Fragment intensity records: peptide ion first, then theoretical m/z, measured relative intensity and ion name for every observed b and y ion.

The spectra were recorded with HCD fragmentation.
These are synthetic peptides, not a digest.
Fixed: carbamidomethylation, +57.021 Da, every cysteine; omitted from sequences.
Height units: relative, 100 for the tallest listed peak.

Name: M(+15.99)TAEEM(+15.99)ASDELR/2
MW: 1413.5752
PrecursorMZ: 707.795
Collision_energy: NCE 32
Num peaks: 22
175.119 18 y1
249.090 100 b2
288.203 30 y2
320.127 29 b3
417.246 27 y3
419.192 3 y7++
449.170 14 b4
483.713 3 y8++
532.273 17 y4
548.235 2 y9++
578.213 6 b5
583.753 2 y10++
619.305 54 y5
634.277 2 y11++
690.342 67 y6
725.248 2 b6
796.285 1 b7
837.377 40 y7
966.420 46 y8
1095.462 45 y9
1166.499 38 y10
1267.547 7 y11

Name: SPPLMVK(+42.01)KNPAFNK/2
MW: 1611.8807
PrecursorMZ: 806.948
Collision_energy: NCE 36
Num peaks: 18
147.113 33 y1
185.092 88 b2
261.156 48 y2
282.145 70 b3
395.229 44 b4
408.224 36 y3
526.269 27 b5
576.314 100 y5
625.338 9 b6
690.357 40 y6
714.905 8 y12++
763.432 27 y13++
818.452 32 y7
988.557 34 y8
1087.626 25 y9
1218.666 29 y10
1331.750 8 y11
1428.803 57 y12

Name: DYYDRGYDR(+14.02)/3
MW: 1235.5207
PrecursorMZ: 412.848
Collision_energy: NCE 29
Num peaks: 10
189.135 11 y1
279.098 3 b2
304.162 2 y2
340.677 19 y5++
398.191 24 y6++
467.225 1 y3
479.723 100 y7++
524.246 6 y4
561.254 8 y8++
770.310 6 b6